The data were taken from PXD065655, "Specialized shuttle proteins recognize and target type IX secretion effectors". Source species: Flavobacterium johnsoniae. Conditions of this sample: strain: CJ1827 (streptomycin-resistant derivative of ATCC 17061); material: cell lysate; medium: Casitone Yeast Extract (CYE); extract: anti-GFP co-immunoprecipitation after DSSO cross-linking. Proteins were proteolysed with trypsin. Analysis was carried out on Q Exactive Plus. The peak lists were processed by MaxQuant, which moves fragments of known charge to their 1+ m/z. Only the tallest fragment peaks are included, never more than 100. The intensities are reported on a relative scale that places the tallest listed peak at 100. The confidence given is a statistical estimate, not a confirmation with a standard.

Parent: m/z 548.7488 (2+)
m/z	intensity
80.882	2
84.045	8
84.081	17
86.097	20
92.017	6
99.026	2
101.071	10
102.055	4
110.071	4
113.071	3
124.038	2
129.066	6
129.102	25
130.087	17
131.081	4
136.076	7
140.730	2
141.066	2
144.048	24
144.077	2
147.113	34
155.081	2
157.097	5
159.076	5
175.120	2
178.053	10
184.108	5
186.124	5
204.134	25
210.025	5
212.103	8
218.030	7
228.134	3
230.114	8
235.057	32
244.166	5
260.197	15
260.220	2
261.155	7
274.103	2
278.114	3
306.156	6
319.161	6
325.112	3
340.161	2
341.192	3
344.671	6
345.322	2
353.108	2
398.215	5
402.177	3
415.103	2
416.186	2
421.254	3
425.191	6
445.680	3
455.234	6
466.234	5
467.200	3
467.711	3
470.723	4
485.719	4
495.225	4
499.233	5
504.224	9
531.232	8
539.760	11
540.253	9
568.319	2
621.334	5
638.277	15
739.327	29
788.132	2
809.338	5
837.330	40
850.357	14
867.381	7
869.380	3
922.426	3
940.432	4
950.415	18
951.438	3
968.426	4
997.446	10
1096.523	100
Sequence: AGTQTD(cam)FDGK, fairly high, 90%
Modified residues: carbamidomethylation on D6; Precursor error: -0.2 ppm; Share of listed intensity explained: 37%; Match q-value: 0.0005; Protein's organism: Flavobacterium johnsoniae; Precursor neutral mass: 1095.483 Da
Explained peaks:
147.113 → y(1)
204.134 → y(2)
319.161 → y(3)
466.234 → y(4)
638.277 → y(5)
739.327 → y(6)
867.381 → y(7)
968.426 → y(8)
129.066 → b(2)
230.114 → b(3)
129.102 → y(1)-H2O
130.087 → y(1)-NH3
186.124 → y(2)-H2O
850.357 → y(7)-NH3
425.191 → y(7)-H2O++
950.415 → y(8)-H2O
504.224 → y(9)-H2O++
212.103 → b(3)-H2O
340.161 → b(4)-H2O
101.071 → a(2)
84.045 → Imm-Q-NH3
84.081 → Imm-K-NH3